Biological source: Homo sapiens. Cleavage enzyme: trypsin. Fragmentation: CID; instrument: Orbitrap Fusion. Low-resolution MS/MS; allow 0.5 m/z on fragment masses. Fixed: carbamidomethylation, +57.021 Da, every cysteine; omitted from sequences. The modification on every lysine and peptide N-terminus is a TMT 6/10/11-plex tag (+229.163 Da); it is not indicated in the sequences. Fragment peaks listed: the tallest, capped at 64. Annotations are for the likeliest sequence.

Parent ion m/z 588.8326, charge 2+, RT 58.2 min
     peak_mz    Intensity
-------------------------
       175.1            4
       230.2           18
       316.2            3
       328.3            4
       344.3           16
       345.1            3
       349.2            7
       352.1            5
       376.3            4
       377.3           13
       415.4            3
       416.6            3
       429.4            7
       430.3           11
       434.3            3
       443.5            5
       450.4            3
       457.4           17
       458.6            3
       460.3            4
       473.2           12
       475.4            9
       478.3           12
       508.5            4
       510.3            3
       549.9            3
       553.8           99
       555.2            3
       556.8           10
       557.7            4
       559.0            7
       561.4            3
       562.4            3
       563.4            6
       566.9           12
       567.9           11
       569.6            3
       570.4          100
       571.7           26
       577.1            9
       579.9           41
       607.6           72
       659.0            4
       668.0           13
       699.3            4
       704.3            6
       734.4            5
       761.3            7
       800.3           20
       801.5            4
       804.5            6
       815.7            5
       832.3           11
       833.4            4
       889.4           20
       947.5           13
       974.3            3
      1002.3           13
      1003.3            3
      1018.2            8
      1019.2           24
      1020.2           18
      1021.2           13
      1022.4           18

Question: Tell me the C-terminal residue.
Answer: That is arginine (R).

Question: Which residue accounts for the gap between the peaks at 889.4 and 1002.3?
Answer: The gap amounts to 112.9; the matching residue is leucine or isoleucine (L/I) at residue mass 113.1.

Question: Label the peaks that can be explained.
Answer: 175.1: y(1)+ | 473.2: y(5)+ | 570.4: y(6)+ | 699.3: y(7)+ | 800.3: y(8)+ | 377.3: b(1)+ | 478.3: b(2)+ | 607.6: b(3)+ | 704.3: b(4)+ | 761.3: b(5)+ | 832.3: b(6)+ | 889.4: b(7)+ | 1002.3: b(8)+ | 460.3: b(2)-H2O+ | 349.2: a(1)+ | 450.4: a(2)+ | 804.5: a(6)+ | 579.9: p-H2O++ | 833.4: b(6)+ 13C | 1003.3: b(8)+ 13C

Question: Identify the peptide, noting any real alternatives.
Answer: FTEPGAGLR (99%)

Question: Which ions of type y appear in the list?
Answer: y1, y5, y6, y7 and y8.

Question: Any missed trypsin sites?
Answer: Missed cleavages: none.

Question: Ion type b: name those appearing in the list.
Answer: b1, b2, b3, b4, b5, b6, b7 and b8.

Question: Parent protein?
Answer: Leucine-rich repeat-containing protein 42 (LRRC42, Q9Y546), residues 128 to 136.